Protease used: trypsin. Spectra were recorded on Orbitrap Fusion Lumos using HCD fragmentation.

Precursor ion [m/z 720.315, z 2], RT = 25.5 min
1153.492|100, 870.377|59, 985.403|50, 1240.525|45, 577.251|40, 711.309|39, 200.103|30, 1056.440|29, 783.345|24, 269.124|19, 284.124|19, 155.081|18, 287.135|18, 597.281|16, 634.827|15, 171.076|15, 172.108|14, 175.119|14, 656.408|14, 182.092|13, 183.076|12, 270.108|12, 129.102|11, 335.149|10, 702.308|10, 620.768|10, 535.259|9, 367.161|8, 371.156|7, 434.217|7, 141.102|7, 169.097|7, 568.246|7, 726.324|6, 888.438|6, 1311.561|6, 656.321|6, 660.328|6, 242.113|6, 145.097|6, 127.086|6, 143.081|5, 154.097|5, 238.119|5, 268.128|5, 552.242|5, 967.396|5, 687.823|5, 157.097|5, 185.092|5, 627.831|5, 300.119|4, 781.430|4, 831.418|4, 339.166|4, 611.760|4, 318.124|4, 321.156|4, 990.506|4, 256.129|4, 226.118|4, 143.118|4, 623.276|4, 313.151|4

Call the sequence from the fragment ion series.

The neutral mass calculated from the precursor m/z 720.315 and charge 2+ is 1438.615 Da.

Stepping through the y ions from the C-terminus, beginning from water plus a proton (19.018):
y1 175.119: +156.101 = R
y2 335.149: +160.030 = C(+57.02)
y3 434.217: +99.068 = V
y4 597.281: +163.064 = Y
y5 726.324: +129.043 = E
y6 783.345: +57.021 = G
y7 870.377: +87.032 = S
y8 985.403: +115.026 = D
y9 1056.440: +71.037 = A
y10 1153.492: +97.052 = P
y11 1240.525: +87.033 = S
y12 1311.561: +71.036 = A
From the last y ion up to MH+: 128.06 = Q

Series: b; read from: N-terminus; start: a proton (1.007):
b2 200.103: +199.096 = a gap (could be A + Q, in either order)
b3 287.135: +87.032 = S

The peptide QASPADSGEYVC[Carbamidomethyl]R is the match, with a theoretical mass of 1438.615 Da.

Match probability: 99%
Labelled peaks: 175.119 is y1; 335.149 is y2; 434.217 is y3; 597.281 is y4; 726.324 is y5; 783.345 is y6; 870.377 is y7; 985.403 is y8; 1056.440 is y9; 1153.492 is y10; 577.251 is y10(2+); 1240.525 is y11; 620.768 is y11(2+); 1311.561 is y12; 200.103 is b2; 287.135 is b3; 318.124 is y2-17; 967.396 is y8-18; 568.246 is y10-18(2+); 611.760 is y11-18(2+); 182.092 is b2-18; 183.076 is b2-17; 269.124 is b3-18; 270.108 is b3-17; 367.161 is b4-17; 552.242 is b6-18; 172.108 is a2; 711.309 is precursor-18(2+); 141.102 is internal-PA-28; 157.097 is internal-SP-28; 169.097 is internal-PA; 185.092 is internal-SP; 238.119 is internal-ASP-18; 256.129 is internal-ASP; 284.124 is internal-PAD; 371.156 is internal-SPAD